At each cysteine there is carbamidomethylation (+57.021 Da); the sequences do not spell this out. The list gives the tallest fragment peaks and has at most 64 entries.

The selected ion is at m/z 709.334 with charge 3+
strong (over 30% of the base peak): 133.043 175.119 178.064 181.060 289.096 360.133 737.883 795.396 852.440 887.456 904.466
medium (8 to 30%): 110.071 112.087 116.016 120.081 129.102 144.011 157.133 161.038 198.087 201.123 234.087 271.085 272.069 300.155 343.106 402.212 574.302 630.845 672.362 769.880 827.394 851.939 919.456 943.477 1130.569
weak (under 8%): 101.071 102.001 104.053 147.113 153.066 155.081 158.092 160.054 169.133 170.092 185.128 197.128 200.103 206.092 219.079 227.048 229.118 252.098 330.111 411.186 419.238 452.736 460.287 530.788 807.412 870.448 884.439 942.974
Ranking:
* CQALDM[Oxidation]MISRPPGFSPFR (confidence 65%)
* CQALDMM[Oxidation]ISRPPGFSPFR (confidence 35%)
Localization is not certain.
Peak labels (first sequence): 133.043 -> a1 | 887.456 -> y16-CH4SO²⁺ | 737.883 -> y13-CH4SO²⁺ | 289.096 -> b2 | 904.466 -> y8 | 795.396 -> y14-CH4SO²⁺ | 360.133 -> b3 | 175.119 -> y1 | 272.069 -> b2-NH3 | 120.081 -> F immonium | 343.106 -> b3-NH3 | 630.845 -> y11²⁺ | 1130.569 -> y10-NH3 | 271.085 -> b2-H2O | 919.456 -> y16²⁺ | 157.133 -> internal AL-CO | 769.880 -> y13²⁺ | 827.394 -> y14²⁺ | 300.155 -> internal ALD | 201.123 -> internal IS | 402.212 -> y3-NH3 | 112.087 -> R-NH3 immonium | 574.302 -> y10²⁺ | 452.736 -> y8²⁺ | 530.788 -> y9²⁺ | 807.412 -> y7 | 104.053 -> M immonium | 158.092 -> y1-NH3 | 229.118 -> internal LD | 419.238 -> y3 | 155.081 -> internal PG | 101.071 -> Q immonium | 185.128 -> internal AL | 200.103 -> internal QA

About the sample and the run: Organism(s): Rattus norvegicus. Conditions of this sample: method: nanoLC-MS/MS, data-dependent acquisition, label-free. Protease: trypsin.